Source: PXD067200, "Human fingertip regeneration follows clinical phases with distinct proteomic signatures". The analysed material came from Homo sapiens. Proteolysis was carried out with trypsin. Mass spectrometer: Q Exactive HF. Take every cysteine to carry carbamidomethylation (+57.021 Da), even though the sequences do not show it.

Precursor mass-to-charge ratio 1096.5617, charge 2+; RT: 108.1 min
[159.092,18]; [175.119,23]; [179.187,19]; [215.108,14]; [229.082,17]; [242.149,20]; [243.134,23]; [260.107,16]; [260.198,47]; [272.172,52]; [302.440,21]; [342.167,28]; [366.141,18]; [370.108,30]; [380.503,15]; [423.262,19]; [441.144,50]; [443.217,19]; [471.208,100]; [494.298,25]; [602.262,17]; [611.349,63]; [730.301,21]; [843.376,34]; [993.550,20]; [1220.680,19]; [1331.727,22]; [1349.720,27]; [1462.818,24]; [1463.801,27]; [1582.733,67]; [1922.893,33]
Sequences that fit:
1. [Acetyl]-ADLEMQIENLKEELAYLK (0.85)
Formula: C97H158N22O33S
Monoisotopic mass: 2191.1082 Da
Precursor mass error: +0.3 ppm
Cleavages seen: 10 of 17
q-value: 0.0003
Source protein: Keratin, type I cytoskeletal 17 (KRT17, Q04695)
Location: 202-219
Species: Homo sapiens
Observed mass: 2191.109 Da
Labelled peaks: 260.198 is y2 +LK; 423.262 is y3 +Y; 494.298 is y4 +A; 993.550 is y8; 1220.680 is y10 +NL; 1349.720 is y11 +E; 1462.818 is y12 +I; 229.082 is b2 +[Acetyl]-AD; 342.167 is b3 +L; 471.208 is b4 +E; 730.301 is b6 +MQ; 843.376 is b7 +I; 1331.727 is y11-18; 443.217 is a4; 242.149 is internal-QI; 243.134 is internal-LE; 260.107 is internal-MQ